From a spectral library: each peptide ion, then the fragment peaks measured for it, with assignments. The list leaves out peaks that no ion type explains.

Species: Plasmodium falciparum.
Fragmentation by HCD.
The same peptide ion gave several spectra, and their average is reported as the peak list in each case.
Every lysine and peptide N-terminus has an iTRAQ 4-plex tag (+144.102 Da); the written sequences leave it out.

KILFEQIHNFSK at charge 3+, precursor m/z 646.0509
110.071:33 immonium H
145.108:30 intact tag
251.150:15 int. IH
252.109:18 int. HN
291.214:100 y(1)
378.246:45 y(2)
380.200:6 y(5)-NH3++
388.711:13 y(5)++
395.775:9 b(4)++
460.296:21 b(5)++
524.325:88 b(6)++
525.315:54 y(3)
530.390:11 b(2)
580.863:5 b(7)++
622.330:13 y(4)-NH3
639.358:83 y(4)
640.044:10 parent-H2O+++
643.472:14 b(3)
649.395:13 b(8)++
776.416:29 y(5)
790.542:6 b(4)
889.498:6 y(6)
919.588:15 b(5)
1047.635:20 b(6)
Estimated confidence: confident, 99%

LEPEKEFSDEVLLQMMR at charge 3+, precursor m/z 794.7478
145.108:15 intact tag
158.092:8 y(1)-NH3
175.118:10 y(1)
258.193:9 b(1)
359.241:8 a(2)
387.237:26 b(2)
402.247:22 int. EK
437.200:29 y(3)
443.268:20 b(5)++
499.300:13 int. PEK
507.789:65 b(6)++
548.232:8 y(4)-NH3
565.259:58 y(4)
581.323:26 b(7)++
613.329:16 b(4)
615.832:16 b(8)-H2O++
624.841:18 b(8)++
628.343:30 int. EPEK
673.350:9 b(9)-H2O++
678.343:68 y(5)
682.353:100 b(9)++
737.870:6 b(10)-H2O++
746.875:44 b(10)++
775.415:11 int. PEKEF
791.426:59 y(6)
796.407:39 b(11)++
852.951:22 b(12)++
885.455:20 y(13)++
890.496:28 y(7)
998.504:54 y(15)++
1019.538:28 y(8)
1054.521:8 y(16)-NH3++
Estimated confidence: confident, 99%

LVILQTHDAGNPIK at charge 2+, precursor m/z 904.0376
110.072:6 immonium H
145.108:26 intact tag
213.160:2 int. VI
230.198:11 a(1)
239.115:3 int. TH
258.194:43 b(1)
291.216:66 y(1)
329.268:8 a(2)
357.263:100 b(2)
404.300:10 y(2)
442.353:20 a(3)
470.347:98 b(3)
501.353:81 y(3)
555.437:5 a(4)
583.432:33 b(4)
596.847:2 b(10)++
603.824:2 y(10)-H2O++
615.397:10 y(4)
653.868:9 b(11)++
672.419:16 y(5)
683.496:2 a(5)
702.392:4 b(12)++
711.491:18 b(5)
725.912:3 y(12)++
743.457:31 y(6)
794.529:7 b(6)-H2O
812.540:8 b(6)
858.484:22 y(7)
895.033:3 parent-H2O++
895.539:4 parent-H2O++ isotope
995.542:21 y(8)
1064.629:8 b(8)
1096.590:21 y(9)
1206.635:5 y(10)-H2O
1207.626:11 y(10)-NH3
1224.648:8 y(10)
1306.728:7 b(11)
1320.708:3 y(11)-NH3
1337.735:13 y(11)
1450.818:5 y(12)
Estimated confidence: confident, 99%